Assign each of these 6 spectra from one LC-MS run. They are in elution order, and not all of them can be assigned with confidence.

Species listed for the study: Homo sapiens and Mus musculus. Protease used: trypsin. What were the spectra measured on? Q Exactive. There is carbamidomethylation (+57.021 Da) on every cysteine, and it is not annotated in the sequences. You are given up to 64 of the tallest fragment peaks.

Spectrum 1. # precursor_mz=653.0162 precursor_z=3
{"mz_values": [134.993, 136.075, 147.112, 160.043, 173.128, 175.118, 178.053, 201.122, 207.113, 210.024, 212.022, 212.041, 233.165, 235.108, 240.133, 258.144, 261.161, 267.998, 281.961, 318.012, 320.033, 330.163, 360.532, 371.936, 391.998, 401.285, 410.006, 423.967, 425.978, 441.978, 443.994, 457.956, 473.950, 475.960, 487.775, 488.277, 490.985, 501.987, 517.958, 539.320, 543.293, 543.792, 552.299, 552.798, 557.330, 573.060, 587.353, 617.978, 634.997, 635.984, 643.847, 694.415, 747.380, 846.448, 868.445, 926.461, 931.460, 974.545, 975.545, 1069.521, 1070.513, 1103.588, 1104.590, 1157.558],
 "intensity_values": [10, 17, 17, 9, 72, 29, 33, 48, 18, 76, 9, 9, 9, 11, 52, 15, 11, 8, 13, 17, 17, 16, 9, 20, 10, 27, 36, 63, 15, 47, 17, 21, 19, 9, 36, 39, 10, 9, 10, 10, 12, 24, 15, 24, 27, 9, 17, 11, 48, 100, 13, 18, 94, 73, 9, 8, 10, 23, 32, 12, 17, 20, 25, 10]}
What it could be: unknown

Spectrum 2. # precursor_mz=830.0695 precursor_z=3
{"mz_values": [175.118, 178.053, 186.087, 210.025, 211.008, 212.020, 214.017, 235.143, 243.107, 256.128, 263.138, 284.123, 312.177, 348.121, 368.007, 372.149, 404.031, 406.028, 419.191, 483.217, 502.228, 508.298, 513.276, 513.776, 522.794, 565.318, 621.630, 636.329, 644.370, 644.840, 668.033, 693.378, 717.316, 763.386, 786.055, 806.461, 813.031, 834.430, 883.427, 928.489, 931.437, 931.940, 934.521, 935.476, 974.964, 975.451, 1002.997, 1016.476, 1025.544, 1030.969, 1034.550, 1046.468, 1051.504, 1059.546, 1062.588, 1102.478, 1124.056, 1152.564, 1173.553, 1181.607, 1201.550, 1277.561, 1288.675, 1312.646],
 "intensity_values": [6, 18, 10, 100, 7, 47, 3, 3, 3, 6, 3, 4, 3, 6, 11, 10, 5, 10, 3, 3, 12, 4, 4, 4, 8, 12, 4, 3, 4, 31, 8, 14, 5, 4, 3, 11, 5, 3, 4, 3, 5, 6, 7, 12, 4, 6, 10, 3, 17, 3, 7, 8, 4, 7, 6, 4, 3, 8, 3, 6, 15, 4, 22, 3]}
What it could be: unknown

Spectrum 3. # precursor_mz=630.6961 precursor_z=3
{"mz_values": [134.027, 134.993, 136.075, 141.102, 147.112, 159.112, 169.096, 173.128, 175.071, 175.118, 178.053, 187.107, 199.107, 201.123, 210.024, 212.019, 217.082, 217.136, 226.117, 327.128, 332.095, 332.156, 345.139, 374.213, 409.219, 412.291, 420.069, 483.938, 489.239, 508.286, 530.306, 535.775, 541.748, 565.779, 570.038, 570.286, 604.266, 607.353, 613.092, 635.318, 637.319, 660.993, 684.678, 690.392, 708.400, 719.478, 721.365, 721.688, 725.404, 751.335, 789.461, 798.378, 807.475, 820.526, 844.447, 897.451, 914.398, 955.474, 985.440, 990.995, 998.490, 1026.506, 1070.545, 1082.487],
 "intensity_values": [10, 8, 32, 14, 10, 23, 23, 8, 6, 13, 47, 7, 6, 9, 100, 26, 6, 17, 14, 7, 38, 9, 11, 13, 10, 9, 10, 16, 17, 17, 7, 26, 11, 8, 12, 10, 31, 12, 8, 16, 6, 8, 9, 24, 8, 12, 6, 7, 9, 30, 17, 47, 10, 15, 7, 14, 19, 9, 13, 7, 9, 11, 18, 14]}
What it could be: {"KLGLPPLTPEQQEALQK": "tentative, 60%"}
Ions assigned:
- y1+, 147.112
- y7+, 844.447
- y9+, 1070.545
- y9++, 535.775
- b4+, 412.291
- b7+, 719.478
- b8+, 820.526
- y8-H2O+, 955.474
- b3-H2O++, 141.102

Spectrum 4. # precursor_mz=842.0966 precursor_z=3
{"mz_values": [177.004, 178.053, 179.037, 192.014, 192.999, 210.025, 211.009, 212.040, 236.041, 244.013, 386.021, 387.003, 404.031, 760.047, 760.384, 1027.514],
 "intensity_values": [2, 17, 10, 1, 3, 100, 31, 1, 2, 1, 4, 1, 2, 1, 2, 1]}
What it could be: not identified

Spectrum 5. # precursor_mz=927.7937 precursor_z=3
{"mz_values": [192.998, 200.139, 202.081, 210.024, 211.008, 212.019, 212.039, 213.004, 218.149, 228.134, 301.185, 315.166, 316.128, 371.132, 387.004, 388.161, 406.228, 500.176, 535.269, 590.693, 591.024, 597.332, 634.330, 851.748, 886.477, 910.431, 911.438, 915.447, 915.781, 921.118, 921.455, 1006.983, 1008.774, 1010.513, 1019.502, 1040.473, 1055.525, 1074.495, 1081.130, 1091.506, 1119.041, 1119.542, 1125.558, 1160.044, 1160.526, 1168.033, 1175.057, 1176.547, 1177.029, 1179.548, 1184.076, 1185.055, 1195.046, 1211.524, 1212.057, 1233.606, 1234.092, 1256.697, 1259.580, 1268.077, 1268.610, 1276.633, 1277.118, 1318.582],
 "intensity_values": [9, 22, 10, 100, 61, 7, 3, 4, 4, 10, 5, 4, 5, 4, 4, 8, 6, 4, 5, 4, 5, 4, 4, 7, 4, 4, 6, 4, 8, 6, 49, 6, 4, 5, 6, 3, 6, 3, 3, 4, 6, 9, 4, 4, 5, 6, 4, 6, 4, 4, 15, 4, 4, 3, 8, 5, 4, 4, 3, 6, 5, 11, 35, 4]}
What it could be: {"QVSVEEAKN[+0.9840]RAEQWNVNYVETSAK as its M+1 isotope": "tentative, 50%", "QVSVEEAKNRAEQWN[+0.9840]VNYVETSAK as its M+1 isotope": "doubtful, 25%", "QVSVEEAKNRAEQ[+0.9840]WNVNYVETSAK as its M+1 isotope": "doubtful, 10%"}
From protein: Ras-related protein Ral-A (RALA, P11233)
Ions assigned, assuming the first:
- y2+, 218.149
- y4+, 406.228
- y5+, 535.269
- y6+, 634.330
- y8+, 911.438
- y9+, 1010.513
- y17++, 1019.502
- y19++, 1119.542
- y20++, 1184.076
- y21++, 1233.606
- y22++, 1277.118
- y22+++, 851.748
- b2+, 228.134
- b3+, 315.166
- y20-H2O++, 1175.057
- y22-NH3++, 1268.610
- b10-NH3+, 1125.558
- b20-NH3++, 1179.548
- a2+, 200.139
- p-H2O+++, 921.455

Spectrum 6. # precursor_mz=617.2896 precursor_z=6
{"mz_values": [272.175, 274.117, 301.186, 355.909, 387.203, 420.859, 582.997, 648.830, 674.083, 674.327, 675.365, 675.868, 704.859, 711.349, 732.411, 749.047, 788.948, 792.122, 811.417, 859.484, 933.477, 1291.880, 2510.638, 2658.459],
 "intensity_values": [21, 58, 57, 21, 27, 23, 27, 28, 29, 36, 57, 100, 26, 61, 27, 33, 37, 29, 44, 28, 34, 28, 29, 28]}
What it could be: not identified